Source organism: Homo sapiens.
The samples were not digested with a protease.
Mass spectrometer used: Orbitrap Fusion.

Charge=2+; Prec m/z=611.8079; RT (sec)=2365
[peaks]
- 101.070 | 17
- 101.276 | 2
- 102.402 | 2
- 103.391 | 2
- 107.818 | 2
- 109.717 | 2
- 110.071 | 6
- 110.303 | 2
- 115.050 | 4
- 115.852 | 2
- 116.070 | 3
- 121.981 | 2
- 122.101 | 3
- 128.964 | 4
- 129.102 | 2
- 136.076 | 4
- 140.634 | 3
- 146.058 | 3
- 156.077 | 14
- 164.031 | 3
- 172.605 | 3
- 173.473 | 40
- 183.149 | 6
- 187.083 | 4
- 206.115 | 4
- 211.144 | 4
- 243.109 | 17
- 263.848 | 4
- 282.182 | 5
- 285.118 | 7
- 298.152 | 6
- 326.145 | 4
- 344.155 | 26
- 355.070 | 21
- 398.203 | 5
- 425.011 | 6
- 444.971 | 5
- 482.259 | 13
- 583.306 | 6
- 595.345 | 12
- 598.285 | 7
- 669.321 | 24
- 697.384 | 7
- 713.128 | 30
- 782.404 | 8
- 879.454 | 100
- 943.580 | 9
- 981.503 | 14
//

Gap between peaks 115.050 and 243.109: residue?
A residue mass of 128.059, that of glutamine (Q), matches the observed gap of 128.059.

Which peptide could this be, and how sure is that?
* GGQTPIAAEIEH (0.99)

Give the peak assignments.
{"879.454": "y8", "344.155": "b4", "669.321": "y6", "243.109": "b3", "101.070": "Q immonium", "156.077": "y1", "482.259": "PIAAE internal", "595.345": "PIAAEI internal", "782.404": "y7", "598.285": "y5", "285.118": "y2", "183.149": "PI-CO internal", "110.071": "H immonium", "398.203": "y3", "282.182": "PIA internal", "326.145": "b4-H2O", "115.050": "b2", "211.144": "PI internal"}